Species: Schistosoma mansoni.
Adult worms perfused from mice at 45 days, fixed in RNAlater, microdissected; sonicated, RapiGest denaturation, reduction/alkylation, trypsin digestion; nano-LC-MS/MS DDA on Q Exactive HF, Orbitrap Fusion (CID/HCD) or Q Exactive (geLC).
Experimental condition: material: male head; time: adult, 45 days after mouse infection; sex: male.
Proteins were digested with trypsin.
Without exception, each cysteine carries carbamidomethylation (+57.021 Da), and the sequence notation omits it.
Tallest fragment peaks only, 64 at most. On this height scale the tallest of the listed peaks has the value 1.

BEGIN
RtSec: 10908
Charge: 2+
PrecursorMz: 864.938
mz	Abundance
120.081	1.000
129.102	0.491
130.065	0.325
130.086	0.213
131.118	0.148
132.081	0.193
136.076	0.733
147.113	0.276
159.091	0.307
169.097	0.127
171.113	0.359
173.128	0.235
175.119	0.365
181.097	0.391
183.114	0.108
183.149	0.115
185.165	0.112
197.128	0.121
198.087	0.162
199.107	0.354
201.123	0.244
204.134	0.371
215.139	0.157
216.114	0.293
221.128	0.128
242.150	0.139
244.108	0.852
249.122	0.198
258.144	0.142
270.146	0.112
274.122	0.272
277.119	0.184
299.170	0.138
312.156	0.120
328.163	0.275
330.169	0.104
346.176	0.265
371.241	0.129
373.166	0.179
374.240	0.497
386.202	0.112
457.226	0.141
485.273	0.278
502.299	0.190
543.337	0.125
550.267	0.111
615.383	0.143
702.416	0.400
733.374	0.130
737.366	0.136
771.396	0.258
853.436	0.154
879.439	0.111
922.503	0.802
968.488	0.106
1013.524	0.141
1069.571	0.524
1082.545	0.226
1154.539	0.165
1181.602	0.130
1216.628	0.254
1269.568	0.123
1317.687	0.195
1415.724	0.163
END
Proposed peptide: GWAPTFFGYSLQGLGK (secure, 99%)
Modifications: none
Molecular formula: C84H117N19O21
Theoretical neutral mass: 1727.8671 Da
Intensity explained: 69%
Bond coverage: 11 of 15
Observed mass: 1727.861 Da
Peak annotations:
147.113 y_1
204.134 y_2
374.240 y_4
502.299 y_5
615.383 y_6
702.416 y_7
922.503 y_9
1069.571 y_10
1216.628 y_11
1317.687 y_12
244.108 b_2
129.102 y_1-H2O
130.086 y_1-NH3
485.273 y_5-NH3
216.114 a_2
169.097 int(AP)
171.113 int(GL)
173.128 int(SL-CO)
181.097 int(PT-H2O)
183.114 int(SL-H2O)
199.107 int(PT)
201.123 int(SL)
221.128 int(TF-CO)
242.150 int(LQ)
249.122 int(TF)
270.146 int(APT)
299.170 int(LQG)
328.163 int(PTF-H2O)
346.176 int(PTF)
386.202 int(SLQG)
550.267 int(PTFFG)
120.081 imm(F)
136.076 imm(Y)
159.091 imm(W)